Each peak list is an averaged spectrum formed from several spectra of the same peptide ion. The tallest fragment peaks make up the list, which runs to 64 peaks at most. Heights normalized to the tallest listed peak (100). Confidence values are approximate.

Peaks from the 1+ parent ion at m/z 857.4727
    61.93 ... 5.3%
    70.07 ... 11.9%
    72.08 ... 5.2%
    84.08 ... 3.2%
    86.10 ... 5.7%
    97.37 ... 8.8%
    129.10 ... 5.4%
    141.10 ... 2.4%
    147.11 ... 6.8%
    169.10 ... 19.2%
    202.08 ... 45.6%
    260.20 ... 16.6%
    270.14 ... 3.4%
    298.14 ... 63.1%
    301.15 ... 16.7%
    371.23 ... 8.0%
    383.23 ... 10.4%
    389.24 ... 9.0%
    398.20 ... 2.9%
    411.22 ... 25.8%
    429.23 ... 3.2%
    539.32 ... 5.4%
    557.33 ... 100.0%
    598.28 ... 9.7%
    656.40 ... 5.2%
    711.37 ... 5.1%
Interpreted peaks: imm. P at 70.07, imm. V at 72.08, imm. K-NH3 at 84.08, imm. L/I at 86.10, y1-H2O at 129.10, internal PA-CO at 141.10, y1 at 147.11, internal PA at 169.10, b2 at 202.08, y2 at 260.20, internal PAE at 298.14, b3 at 301.15, y3-H2O at 371.23, y3 at 389.24, b4 at 398.20, internal PAEL at 411.22, y5-H2O at 539.32, y5 at 557.33, b6 at 598.28, y6 at 656.40, b7 at 711.37
Leading candidate: SNVPAELK
Conf.: 0.99
Alternatives: none
Modified residues: none; Elemental formula: C37H64N10O13; Source protein: Glycine cleavage system H protein (gcvH, P0A6T9); Residues: 2-9; Organism: Escherichia coli; Order not fixed by the main ion series: S1-N2

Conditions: The sample was taken from Escherichia coli. The data were collected using HCD fragmentation.